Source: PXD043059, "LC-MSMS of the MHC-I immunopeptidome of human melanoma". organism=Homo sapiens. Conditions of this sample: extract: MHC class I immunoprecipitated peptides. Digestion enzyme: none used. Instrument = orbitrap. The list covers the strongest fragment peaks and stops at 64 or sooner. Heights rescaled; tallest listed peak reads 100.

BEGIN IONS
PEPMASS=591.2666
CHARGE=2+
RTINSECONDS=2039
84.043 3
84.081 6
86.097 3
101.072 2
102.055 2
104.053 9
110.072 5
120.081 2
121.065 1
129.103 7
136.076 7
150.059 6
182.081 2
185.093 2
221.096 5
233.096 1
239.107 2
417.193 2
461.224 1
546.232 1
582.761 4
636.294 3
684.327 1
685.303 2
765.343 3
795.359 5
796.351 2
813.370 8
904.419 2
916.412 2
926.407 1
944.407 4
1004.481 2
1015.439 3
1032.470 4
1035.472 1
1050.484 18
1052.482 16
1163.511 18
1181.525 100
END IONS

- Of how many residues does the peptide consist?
  Residues: 9.

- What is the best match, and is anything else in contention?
  1. EMRERQMAM 99%

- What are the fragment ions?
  {"imm Q": 101.072, "a1": 102.055, "imm M": 104.053, "y1": 150.059, "y2": 221.096, "a2": 233.096, "b3": 417.193, "y7²⁺": 461.224, "b4": 546.232, "parent-NH3²⁺": 582.761, "y5": 636.294, "b5-H2O": 684.327, "b5-NH3": 685.303, "y6": 765.343, "b6-NH3": 813.370, "y7-NH3": 904.419, "b7-NH3": 944.407, "a8": 1004.481, "b8-NH3": 1015.439, "b8": 1032.470, "y8": 1052.482, "parent": 1181.525}

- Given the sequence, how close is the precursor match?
  Using the theoretical m/z of 591.2648, one obtains an error of +3.0 ppm.